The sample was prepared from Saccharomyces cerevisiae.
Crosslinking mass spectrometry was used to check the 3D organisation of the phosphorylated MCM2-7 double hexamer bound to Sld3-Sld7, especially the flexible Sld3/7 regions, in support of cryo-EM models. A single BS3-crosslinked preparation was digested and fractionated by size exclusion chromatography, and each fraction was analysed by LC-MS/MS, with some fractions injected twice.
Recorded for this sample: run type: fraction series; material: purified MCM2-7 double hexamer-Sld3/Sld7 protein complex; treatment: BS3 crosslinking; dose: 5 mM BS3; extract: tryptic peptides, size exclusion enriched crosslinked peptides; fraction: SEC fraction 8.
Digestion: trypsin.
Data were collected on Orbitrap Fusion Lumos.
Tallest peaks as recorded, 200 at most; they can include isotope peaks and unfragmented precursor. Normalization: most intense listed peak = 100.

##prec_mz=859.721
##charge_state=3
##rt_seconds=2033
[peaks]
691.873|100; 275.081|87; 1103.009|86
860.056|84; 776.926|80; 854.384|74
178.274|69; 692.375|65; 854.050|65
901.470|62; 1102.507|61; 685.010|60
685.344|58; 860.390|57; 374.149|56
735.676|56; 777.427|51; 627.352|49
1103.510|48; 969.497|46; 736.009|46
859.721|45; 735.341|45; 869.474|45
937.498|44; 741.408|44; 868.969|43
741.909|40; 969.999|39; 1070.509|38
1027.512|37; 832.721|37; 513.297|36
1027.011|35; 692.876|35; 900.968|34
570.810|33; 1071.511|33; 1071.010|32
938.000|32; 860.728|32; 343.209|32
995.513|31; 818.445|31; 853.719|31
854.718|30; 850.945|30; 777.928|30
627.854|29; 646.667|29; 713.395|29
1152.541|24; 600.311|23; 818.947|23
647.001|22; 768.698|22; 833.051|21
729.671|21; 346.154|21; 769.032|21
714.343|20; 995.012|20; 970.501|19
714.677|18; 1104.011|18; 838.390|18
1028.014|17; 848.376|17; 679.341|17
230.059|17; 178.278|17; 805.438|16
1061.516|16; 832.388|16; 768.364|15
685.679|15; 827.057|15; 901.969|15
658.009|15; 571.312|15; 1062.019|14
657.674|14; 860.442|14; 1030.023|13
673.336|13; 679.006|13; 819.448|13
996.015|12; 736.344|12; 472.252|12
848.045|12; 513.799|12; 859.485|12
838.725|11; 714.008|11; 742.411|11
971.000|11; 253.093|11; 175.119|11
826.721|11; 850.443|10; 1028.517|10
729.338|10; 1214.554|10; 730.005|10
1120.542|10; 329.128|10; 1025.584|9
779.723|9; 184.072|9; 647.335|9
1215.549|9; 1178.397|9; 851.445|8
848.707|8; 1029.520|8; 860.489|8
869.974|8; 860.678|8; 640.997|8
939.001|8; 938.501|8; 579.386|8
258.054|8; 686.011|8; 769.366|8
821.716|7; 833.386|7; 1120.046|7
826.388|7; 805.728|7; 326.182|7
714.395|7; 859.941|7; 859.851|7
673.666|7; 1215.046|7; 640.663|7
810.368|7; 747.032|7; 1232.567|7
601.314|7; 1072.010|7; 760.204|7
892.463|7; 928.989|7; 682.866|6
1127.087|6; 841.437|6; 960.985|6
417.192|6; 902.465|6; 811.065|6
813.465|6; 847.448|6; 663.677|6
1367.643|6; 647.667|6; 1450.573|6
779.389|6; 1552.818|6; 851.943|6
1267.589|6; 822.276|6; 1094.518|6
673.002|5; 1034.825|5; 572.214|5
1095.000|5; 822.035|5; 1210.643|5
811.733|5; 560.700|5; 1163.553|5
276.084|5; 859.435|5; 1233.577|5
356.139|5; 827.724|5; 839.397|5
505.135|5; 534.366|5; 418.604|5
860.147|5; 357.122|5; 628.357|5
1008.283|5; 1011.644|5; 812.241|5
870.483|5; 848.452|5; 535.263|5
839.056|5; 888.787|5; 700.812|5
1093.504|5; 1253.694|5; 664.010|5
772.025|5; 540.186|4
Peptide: C(cam)NVC(triox)DHTM(ox)AVEIDRGVIQEPAR - 90%
Elemental formula: C102H169N33O39S3
Calculated monoisotopic mass: 2576.1418 Da
Bonds covered: 17 of 21
Organism: Saccharomyces cerevisiae
Neutral mass: 2576.141 Da
Stretches of unproven order: C1-N2, R14-V16, P20-A21
Peak identities: 175.12 [y1], 253.09 [DH internal], 258.05 [b2-NH3], 275.08 [b2], 276.08 [b2 M+1], 326.18 [y3-NH3], 343.21 [y3], 346.15 [a3], 356.14 [b3-H2O], 357.12 [b3-NH3], 374.15 [b3], 472.25 [y4], 505.14 [C(triox)DHT internal], 513.30 [y9++], 513.80 [y9++ M+1], 570.81 [y10++], 571.31 [y10++ M+1], 600.31 [y5], 601.31 [y5 M+1], 627.35 [y11++], 627.85 [y11++ M+1], 628.36 [y11++ M+2], 682.87 [y12-H2O++], 691.87 [y12++], 692.38 [y12++ M+1], 692.88 [y12++ M+2], 713.40 [y6], 714.40 [y6 M+1], 735.34 [y19+++], 735.68 [y19+++ M+1], 736.01 [y19+++ M+2], 736.34 [y19+++ M+3], 741.41 [y13++], 741.91 [y13++ M+1], 742.41 [y13++ M+2], 760.20 [b6-NH3], 768.36 [y20+++], 768.70 [y20+++ M+1], 769.03 [y20+++ M+2], 769.37 [y20+++ M+3], 776.93 [y14++], 777.43 [y14++ M+1], 777.93 [y14++ M+2], 818.45 [y15-CH4SO++], 818.95 [y15-CH4SO++ M+1], 819.45 [y15-CH4SO++ M+2], 838.39 [prec-CH4SO+++], 838.73 [prec-CH4SO+++ M+1], 839.06 [prec-CH4SO+++ M+2], 839.40 [prec-CH4SO+++ M+3], 841.44 [y15-H2O++], 850.44 [y15++], 853.72 [prec-H2O+++], 854.05 [prec-NH3+++], 854.38 [prec-NH3+++ M+1], 854.72 [prec-NH3+++ M+2], 859.72 [prec+++], 860.06 [prec+++ M+1], 860.39 [prec+++ M+2], 868.97 [y16-CH4SO++], 869.47 [y16-CH4SO++ M+1], 869.97 [y16-CH4SO++ M+2], 870.48 [y16-CH4SO++ M+3], 892.46 [y16-NH3++], 900.97 [y16++], 901.47 [y16++ M+1], 901.97 [y16++ M+2], 902.47 [y16++ M+3], 937.50 [y17-CH4SO++], 938.00 [y17-CH4SO++ M+1], 938.50 [y17-CH4SO++ M+2], 939.00 [y17-CH4SO++ M+3], 960.99 [y17-NH3++], 969.50 [y17++], 970.00 [y17++ M+1], 970.50 [y17++ M+2], 971.00 [y17++ M+3], 995.01 [y18-CH4SO++], 995.51 [y18-CH4SO++ M+1], 996.02 [y18-CH4SO++ M+2], 1008.28 [b8-NH3], 1025.58 [y9], 1027.01 [y18++], 1027.51 [y18++ M+1], 1028.01 [y18++ M+2], 1028.52 [y18++ M+3], 1070.51 [y19-CH4SO++], 1071.01 [y19-CH4SO++ M+1], 1071.51 [y19-CH4SO++ M+2], 1072.01 [y19-CH4SO++ M+3], 1093.50 [y19-H2O++], 1102.51 [y19++], 1103.01 [y19++ M+1], 1103.51 [y19++ M+2], 1104.01 [y19++ M+3], 1178.40 [b10-NH3], 1253.69 [y11]